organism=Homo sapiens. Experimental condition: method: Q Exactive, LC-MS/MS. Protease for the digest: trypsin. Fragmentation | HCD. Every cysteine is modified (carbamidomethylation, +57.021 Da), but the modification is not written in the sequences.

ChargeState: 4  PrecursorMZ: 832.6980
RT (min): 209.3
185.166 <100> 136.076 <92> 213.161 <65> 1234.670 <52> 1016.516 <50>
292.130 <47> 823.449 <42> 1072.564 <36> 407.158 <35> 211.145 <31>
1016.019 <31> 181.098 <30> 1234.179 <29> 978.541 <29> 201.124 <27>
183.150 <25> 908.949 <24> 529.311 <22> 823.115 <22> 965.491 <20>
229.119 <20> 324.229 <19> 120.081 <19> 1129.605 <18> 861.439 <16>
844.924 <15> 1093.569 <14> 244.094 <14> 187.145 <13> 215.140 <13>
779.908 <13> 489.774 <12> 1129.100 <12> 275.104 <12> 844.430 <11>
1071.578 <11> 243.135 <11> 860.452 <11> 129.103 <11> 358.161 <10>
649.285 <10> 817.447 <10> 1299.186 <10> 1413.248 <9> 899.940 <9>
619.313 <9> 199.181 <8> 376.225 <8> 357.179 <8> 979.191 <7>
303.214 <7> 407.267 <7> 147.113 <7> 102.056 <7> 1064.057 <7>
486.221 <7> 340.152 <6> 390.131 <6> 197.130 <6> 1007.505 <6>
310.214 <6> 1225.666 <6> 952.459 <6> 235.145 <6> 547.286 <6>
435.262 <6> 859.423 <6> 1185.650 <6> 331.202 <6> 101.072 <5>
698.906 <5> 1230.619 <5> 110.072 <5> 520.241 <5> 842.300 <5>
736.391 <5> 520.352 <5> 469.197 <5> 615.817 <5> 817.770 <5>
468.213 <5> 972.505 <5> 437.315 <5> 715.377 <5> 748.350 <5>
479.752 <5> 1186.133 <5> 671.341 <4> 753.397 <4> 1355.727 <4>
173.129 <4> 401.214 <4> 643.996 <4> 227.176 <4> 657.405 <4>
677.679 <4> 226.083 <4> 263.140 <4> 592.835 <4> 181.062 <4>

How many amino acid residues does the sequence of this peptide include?
Number of residues: 28.

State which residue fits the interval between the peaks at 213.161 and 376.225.
The match is tyrosine (Y): gap 163.064, residue mass 163.063.

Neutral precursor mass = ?
Mass (neutral) 3326.763 Da, computed as (m/z − 1.00728) × 4.

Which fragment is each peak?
{"147.113": "y1 +K", "303.214": "y2 +R", "529.311": "y4 +PE", "657.405": "y5 +K", "978.541": "y8 +SSF", "489.774": "y8 2+", "1093.569": "y9 +N(deam)", "547.286": "y9 2+", "1230.619": "y10 +H", "615.817": "y10 2+", "736.391": "y12 2+ +IQ", "779.908": "y13 2+ +S", "844.430": "y14 2+ +E", "908.949": "y15 2+ +E", "965.491": "y16 2+ +I", "643.996": "y16 3+", "1016.019": "y17 2+ +T", "677.679": "y17 3+", "1072.564": "y18 2+ +L", "715.377": "y18 3+", "1129.100": "y19 2+ +I", "1185.650": "y20 2+ +L", "1234.179": "y21 2+ +P", "823.115": "y21 3+", "213.161": "b2 +IV", "376.225": "b3 +Y", "619.313": "b5 +QD", "861.439": "b7 +LE", "1071.578": "b9 +PL", "129.103": "y1-H2O", "899.940": "y15-H2O 2+", "1007.505": "y17-NH3 2+", "1225.666": "y21-NH3 2+", "185.166": "a2", "173.129": "int. SI-CO", "183.150": "int. PL-CO", "187.145": "int. LT-CO", "197.130": "int. LT-H2O", "199.181": "int. LI-CO", "201.124": "int. SI", "211.145": "int. PL", "215.140": "int. LT", "227.176": "int. LI", "229.119": "int. DL", "235.145": "int. VY-CO", "243.135": "int. LE", "244.094": "int. QD", "263.140": "int. VY", "292.130": "int. YQ", "324.229": "int. PLI", "340.152": "int. DLE-H2O", "357.179": "int. QDL", "358.161": "int. DLE", "407.158": "int. YQD", "437.315": "int. PLIL", "486.221": "int. QDLE", "520.241": "int. YQDL", "101.072": "immonium Q", "102.056": "immonium E", "110.072": "immonium H", "120.081": "immonium F", "136.076": "immonium Y", "823.449": "y21 3+ 13C", "844.924": "y14 2+ 13C", "1016.516": "y17 2+ 13C", "1129.605": "y19 2+ 13C", "1234.670": "y21 2+ 13C"}

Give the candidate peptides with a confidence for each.
1) IVYQDLEPLILTIEESIQHN(deam)SSFKPERK (confidence 0.99)

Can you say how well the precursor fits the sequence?
The calculated m/z equals 832.6922; accordingly, the error equals +6.9 ppm.

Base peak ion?
That's a2 at m/z 185.166, in other words the first 2 residues (IV), charge 1+, minus CO.

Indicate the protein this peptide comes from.
Aldehyde oxidase (AOX1, Q06278), residues 695 to 722.